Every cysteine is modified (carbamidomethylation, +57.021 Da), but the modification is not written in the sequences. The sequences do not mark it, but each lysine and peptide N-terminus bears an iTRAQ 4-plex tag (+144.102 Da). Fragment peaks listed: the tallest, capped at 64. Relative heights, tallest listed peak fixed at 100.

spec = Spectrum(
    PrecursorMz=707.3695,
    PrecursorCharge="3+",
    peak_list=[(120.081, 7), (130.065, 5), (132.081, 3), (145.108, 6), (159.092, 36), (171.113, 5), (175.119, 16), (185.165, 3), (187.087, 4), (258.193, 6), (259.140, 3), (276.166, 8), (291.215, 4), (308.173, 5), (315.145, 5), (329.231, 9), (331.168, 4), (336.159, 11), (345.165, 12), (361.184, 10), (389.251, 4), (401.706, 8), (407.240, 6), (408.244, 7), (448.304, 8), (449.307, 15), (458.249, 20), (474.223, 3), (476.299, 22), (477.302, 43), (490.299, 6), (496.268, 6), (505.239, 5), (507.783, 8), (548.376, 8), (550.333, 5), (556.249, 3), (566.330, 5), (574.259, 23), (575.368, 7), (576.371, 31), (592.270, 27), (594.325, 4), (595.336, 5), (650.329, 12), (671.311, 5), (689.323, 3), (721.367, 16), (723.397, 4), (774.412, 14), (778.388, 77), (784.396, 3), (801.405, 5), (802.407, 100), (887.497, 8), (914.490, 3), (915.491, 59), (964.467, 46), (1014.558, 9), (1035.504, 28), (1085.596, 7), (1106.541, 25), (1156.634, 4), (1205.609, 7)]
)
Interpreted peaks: {"175.119": "y1", "276.166": "y2", "389.251": "y3", "490.299": "y4", "650.329": "y5", "721.367": "y6", "778.388": "y7", "964.467": "y8", "1035.504": "y9", "1106.541": "y10", "1205.609": "y11", "361.184": "b2", "505.239": "b4", "592.270": "b5", "689.323": "b6", "802.407": "b7", "915.491": "b8", "1014.558": "b9", "1085.596": "b10", "1156.634": "b11", "259.140": "y2-NH3", "474.223": "y8-NH3++", "574.259": "b5-H2O", "671.311": "b6-H2O", "784.396": "b7-H2O", "774.412": "a7", "887.497": "a8", "171.113": "internal-VA", "315.145": "internal-AWG", "159.092": "imm. W", "145.108": "intact tag"}
Hits:
1. TN(deam)GSSPLLVAAWGACTLTR (near certain)
Formula: C89[13C]3H150N25[15N]O29S; Calculated mass: 2119.0854 Da; Mass error: +0.6 ppm; From protein: ATP-dependent (S)-NAD(P)H-hydrate dehydratase (Naxd, Q9CZ42); Taxon: Mus musculus; Observed mass: 2119.087 Da; Order not shown by the fragments: T1-N2, G3-S4

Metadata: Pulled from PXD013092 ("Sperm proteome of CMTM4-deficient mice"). The analysed material came from Mus musculus. Sample conditions: material: sperm; itraq mix: Cmtm4 knockout and wild type. The peptides come from proteins digested with trypsin. Instrument of acquisition: Q Exactive.